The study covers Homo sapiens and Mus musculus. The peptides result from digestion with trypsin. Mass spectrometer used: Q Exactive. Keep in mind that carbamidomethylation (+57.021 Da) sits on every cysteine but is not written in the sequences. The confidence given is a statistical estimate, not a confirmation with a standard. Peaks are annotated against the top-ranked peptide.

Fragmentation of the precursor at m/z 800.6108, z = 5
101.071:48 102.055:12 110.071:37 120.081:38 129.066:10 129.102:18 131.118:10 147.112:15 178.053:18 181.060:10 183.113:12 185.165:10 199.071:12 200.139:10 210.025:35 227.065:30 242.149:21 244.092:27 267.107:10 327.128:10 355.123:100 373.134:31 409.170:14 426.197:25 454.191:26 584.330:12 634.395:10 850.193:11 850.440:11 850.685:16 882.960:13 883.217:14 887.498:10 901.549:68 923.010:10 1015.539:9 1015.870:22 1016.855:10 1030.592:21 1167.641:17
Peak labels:
ion	m/z
y_1 +K	147.112
y_5	634.395
y_8 +PAV	901.549
y_9 +E	1030.592
y_10 +H	1167.641
y_10++	584.330
y_26+++	1015.539
b_3 +EDQ	373.134
y_1-H2O	129.102
b_2-H2O	227.065
b_3-H2O	355.123
b_4-H2O	454.191
a_1	102.055
int(LQ)	242.149
int(DQ)	244.092
int(HE)	267.107
Imm-Q	101.071
Imm-H	110.071
Imm-F	120.081
y_26+++ 13C	1015.870
What it could be:
1. EDQVLQQNPPKFDKIEDMAMLTFLHEPAVLFNLK (0.60)